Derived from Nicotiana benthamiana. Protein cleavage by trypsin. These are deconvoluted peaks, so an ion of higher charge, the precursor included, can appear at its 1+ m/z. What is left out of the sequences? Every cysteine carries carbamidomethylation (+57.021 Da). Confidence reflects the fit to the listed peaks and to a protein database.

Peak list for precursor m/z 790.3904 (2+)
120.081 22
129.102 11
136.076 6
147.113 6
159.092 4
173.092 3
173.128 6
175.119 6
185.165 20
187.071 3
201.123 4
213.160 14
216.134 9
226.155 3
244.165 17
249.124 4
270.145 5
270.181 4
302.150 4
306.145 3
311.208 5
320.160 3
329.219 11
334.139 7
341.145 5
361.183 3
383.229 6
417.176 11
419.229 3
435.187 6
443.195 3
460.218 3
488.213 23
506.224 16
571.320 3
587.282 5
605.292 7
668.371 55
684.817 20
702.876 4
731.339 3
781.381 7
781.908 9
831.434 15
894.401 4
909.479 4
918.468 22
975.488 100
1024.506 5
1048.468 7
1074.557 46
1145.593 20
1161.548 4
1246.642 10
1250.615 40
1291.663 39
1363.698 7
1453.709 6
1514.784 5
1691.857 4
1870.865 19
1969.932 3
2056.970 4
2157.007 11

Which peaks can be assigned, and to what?
175.119: y1 +R
361.183: y3 +GE
571.320: y5 +PL
668.371: y6 +P
831.434: y7 +Y
918.468: y8 +S
975.488: y9 +G
1074.557: y10 +V
1145.593: y11 +A
1246.642: y12 +T
187.071: b2 +DA
334.139: b3 +F
435.187: b4 +T
506.224: b5 +A
605.292: b6 +V
417.176: b4-H2O
488.213: b5-H2O
587.282: b6-H2O
731.339: b8-H2O
894.401: b9-H2O
306.145: a3
781.381: prec-H2O 2+
173.092: internal TA
249.124: internal FT
302.150: internal AFT-H2O
320.160: internal AFT
419.229: internal FTAV
120.081: immonium F
136.076: immonium Y

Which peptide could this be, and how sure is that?
DAFTAVGSYPPLGER
Posterior probability: 99%
Could also be: none

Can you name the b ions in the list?
b2, b3, b4, b5 and b6.